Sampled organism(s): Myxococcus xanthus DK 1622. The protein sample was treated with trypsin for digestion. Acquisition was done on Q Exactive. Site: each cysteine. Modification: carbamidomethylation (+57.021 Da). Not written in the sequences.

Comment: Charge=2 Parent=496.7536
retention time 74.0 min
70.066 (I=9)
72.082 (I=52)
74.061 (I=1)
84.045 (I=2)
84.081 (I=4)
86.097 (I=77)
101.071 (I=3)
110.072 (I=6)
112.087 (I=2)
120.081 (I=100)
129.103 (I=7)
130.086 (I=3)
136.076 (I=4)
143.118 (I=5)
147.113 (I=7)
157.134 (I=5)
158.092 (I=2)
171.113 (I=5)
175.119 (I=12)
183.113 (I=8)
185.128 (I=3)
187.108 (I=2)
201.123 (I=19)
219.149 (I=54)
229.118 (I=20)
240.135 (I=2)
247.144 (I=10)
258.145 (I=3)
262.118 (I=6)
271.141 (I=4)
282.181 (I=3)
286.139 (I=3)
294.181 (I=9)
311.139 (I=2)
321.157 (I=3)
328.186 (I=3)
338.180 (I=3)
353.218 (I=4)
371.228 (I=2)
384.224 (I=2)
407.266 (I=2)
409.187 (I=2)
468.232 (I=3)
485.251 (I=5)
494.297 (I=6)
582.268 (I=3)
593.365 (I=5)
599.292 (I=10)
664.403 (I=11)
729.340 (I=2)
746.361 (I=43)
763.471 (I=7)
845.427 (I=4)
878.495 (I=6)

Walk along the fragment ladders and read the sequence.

Precursor (2+) at m/z 496.7536: neutral mass 991.493 Da.

Reading the y ions from the C-terminus, with water plus a proton (19.018) as the start:
y1 175.119: +156.101 = R
y2 338.180: +163.061 = Y
y3 485.251: +147.071 = F
y4 599.292: +114.041 = N
y5 746.361: +147.069 = F
y6 845.427: +99.066 = V
End of the y ladder to MH+: 147.07 = F

The peptide that matches is FVFNFYR, with a calculated mass of 991.492 Da.

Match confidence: secure
Assigned peaks: 72.082 [imm V] | 112.087 [imm R-NH3] | 120.081 [imm F] | 136.076 [imm Y] | 158.092 [y_1-NH3] | 175.119 [y_1] | 219.149 [a_2] | 247.144 [b_2] | 262.118 [int. FN] | 311.139 [int. FY] | 321.157 [y_2-NH3] | 338.180 [y_2] | 409.187 [int. FNF] | 485.251 [y_3] | 582.268 [y_4-NH3] | 599.292 [y_4] | 729.340 [y_5-NH3] | 746.361 [y_5] | 845.427 [y_6]
Apparently also in the isolation window: LDVAVSLFK [z=2] - 147.113 [y_1] | 229.118 [b_2] | 294.181 [y_2] | 328.186 [b_3] | 407.266 [y_3] | 494.297 [y_4] | 593.365 [y_5] | 664.403 [y_6] | 763.471 [y_7] | 878.495 [y_8]